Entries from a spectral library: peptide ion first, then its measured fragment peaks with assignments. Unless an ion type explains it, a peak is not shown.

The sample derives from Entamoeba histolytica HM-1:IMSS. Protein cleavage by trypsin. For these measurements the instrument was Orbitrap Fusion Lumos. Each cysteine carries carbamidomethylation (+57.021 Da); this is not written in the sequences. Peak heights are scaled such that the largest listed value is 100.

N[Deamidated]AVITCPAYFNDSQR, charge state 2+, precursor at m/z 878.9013
	159.077 = 8.8 = a2
	175.119 = 8.6 = y1
	185.165 = 6.4 = int. VI-CO
	187.071 = 16.0 = b2
	213.160 = 5.4 = int. VI
	215.139 = 10.9 = int. IT
	258.145 = 8.2 = a3
	262.086 = 5.6 = int. TC
	286.140 = 46.3 = b3
	371.229 = 5.7 = a4
	390.210 = 15.2 = y3
	399.224 = 7.2 = b4
	500.270 = 6.8 = b5
	549.251 = 7.8 = y9²⁺
	619.278 = 6.6 = y5
	629.268 = 6.3 = y10²⁺
	766.342 = 19.2 = y6
	929.410 = 11.7 = y7
	1000.448 = 6.0 = y8
	1097.500 = 100.0 = y9
	1257.532 = 37.3 = y10
	1358.579 = 65.3 = y11
	1471.659 = 15.8 = y12
Confidence: 95%